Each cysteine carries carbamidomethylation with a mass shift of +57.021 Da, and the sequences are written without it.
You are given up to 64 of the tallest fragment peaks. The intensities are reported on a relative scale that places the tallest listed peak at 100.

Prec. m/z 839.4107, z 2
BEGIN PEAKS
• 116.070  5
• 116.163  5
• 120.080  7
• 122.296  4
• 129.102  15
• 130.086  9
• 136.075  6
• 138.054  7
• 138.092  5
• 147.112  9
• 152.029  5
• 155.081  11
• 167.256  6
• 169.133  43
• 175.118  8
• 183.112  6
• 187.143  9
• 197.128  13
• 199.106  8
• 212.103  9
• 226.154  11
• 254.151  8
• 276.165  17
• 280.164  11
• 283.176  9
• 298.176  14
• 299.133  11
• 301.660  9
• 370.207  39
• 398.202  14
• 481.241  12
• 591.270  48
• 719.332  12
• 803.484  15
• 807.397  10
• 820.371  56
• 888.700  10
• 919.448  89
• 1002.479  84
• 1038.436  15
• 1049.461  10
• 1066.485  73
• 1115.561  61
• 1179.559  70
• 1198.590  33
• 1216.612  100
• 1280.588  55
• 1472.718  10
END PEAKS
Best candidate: SGGPVTLM[Oxidation]VTQGEETR
Assignment confidence: 99%
Chemical formula: C68H116N20O27S | Monoisotopic mass: 1676.8039 Da | Error: +1.7 ppm | Cleavages seen: 10 of 15 | Source protein: MPDZ (MEDL_60742, A0A8S3UTV9) | Protein positions: 185-200 | Taxon: Mytilus edulis | Residues the ladder does not order: S1-P4, G12-E14
Labelled peaks:
175.118 y1
276.165 y2
591.270 y5
719.332 y6
820.371 y7
919.448 y8
1066.485 y9
1179.559 y10
299.133 b4
398.202 b5
1002.479 y9-CH4SO
1049.461 y9-NH3
1115.561 y10-CH4SO
1216.612 y11-CH4SO
481.241 b6-H2O
370.207 a5
212.103 int GGP
254.151 int GPV
280.164 int PVT-H2O
298.176 int PVT

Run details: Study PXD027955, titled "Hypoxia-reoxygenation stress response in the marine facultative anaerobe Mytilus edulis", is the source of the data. Species: Mytilus edulis. Experimental condition: material: digestive gland mitochondria; extract: phosphoprotein enrichment; treatment: normoxic control. The digestion used trypsin. Run on Q Exactive.